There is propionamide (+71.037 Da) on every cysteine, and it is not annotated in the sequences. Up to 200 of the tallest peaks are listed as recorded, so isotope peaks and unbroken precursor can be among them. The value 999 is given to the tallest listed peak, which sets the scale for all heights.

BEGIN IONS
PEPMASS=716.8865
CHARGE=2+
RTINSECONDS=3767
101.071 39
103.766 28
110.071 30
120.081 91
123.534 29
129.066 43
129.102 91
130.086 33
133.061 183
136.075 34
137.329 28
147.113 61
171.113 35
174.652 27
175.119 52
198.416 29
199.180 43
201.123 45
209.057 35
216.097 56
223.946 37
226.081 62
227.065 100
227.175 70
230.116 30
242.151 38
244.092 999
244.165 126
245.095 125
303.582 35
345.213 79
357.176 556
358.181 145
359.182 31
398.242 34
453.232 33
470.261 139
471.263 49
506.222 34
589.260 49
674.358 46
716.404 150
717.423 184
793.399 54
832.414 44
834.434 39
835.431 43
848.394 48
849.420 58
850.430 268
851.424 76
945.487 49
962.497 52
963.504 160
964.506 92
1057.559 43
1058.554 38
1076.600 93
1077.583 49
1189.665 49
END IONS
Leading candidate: DQLLLGP[Oxidation]TYATPK - likely, 70%
Observed mass: 1431.758 Da
Fragment ions: 244.092 b2 | 357.176 b3 | 850.430 y8 | 963.504 y9 | 358.181 b3 13C | 470.261 b4 | 244.165 y2 | 245.095 b2 13C | 227.065 b2-NH3 | 1076.600 y10 | 964.506 y9 13C | 129.102 y1-H2O | 345.213 y3 | 227.175 internal LL | 226.081 b2-H2O | 147.113 y1 | 216.097 a2 | 471.263 b4 13C | 832.414 y8-H2O | 199.180 internal LL-CO | 101.071 imm(Q) | 242.151 internal QL | 171.113 internal LG | 398.242 y4-H2O | 136.075 imm(Y) | 453.232 b4-NH3 | 130.086 y1-NH3 | 359.182 b3 13C2

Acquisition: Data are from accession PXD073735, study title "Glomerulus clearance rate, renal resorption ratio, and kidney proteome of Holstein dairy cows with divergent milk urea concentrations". Derived from Bos taurus. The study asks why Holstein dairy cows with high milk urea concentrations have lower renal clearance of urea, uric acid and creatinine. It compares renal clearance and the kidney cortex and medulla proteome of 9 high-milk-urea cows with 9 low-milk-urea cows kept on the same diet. The sample: strain: German Holstein; material: kidney cortex and medulla; medium: total mixed ration, 15% crude protein. The digest was prepared with trypsin. Measurements were performed with Q Exactive HF as the instrument.